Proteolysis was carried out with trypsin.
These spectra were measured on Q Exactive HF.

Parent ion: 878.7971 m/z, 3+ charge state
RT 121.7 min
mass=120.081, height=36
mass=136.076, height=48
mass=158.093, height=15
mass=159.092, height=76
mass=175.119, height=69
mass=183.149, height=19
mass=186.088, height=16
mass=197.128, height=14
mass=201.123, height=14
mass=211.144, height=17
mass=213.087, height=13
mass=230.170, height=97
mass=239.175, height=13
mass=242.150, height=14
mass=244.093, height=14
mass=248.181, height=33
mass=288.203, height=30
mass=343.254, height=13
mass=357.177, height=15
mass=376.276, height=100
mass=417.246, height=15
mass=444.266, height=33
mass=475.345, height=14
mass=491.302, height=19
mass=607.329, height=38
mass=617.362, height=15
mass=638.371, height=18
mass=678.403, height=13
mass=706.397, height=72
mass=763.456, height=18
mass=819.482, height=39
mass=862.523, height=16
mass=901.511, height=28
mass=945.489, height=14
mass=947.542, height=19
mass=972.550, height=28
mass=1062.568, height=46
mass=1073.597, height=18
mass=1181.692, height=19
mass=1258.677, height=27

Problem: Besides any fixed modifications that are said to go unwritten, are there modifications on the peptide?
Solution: Yes. What should be reported: a TMT 6/10/11-plex tag on the N-terminus.

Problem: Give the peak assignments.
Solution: immonium Y 136.076 | y1-NH3 158.093 | immonium W 159.092 | y1 175.119 | QG internal 186.088 | TV internal 201.123 | cleaved tag 230.170 | IQ internal 242.150 | QD internal 244.093 | y2 288.203 | IQD internal 357.177 | y3 417.246 | b2 444.266 | b3 607.329 | y5 617.362 | a4 678.403 | b4 706.397 | b5 819.482 | y8 901.511 | b6 947.542 | y9 972.550 | b7 1062.568 | y10 1073.597 | y12 1258.677

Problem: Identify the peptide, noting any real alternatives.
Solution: (+229.16)-VDYVIQDWQGQTAGNITVELR [99%]

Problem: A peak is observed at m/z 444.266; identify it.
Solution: m/z 444.266 is b2: the first 2 residues (VD), charge 1+.